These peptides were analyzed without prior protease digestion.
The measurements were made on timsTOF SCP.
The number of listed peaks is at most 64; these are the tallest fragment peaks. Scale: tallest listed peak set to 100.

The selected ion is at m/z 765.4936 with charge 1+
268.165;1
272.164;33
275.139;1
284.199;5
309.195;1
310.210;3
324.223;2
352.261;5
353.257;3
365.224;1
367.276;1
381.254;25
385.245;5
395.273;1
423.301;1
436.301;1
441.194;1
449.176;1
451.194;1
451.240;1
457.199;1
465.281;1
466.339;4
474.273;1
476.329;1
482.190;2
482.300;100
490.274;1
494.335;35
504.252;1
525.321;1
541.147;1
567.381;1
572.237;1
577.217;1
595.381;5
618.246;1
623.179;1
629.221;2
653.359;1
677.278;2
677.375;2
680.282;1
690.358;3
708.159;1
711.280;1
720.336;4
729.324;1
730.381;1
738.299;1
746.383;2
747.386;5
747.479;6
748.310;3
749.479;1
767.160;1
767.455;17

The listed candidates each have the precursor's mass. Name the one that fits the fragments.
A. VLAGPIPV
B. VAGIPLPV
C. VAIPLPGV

Candidate C: VAIPLPGV. Number of matched b and y ions: 2 for A, 1 for B and 7 for C.

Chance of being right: 0.95
Fragment assignments: 272.164 (y3 +PGV) | 385.245 (y4 +L) | 482.300 (y5 +P) | 595.381 (y6 +I) | 284.199 (b3 +VAI) | 381.254 (b4 +P) | 494.335 (b5 +L) | 476.329 (b5-H2O) | 353.257 (a4) | 466.339 (a5) | 747.479 (precursor-H2O) | 268.165 (LPG internal) | 365.224 (PLPG internal) | 395.273 (AIPL internal)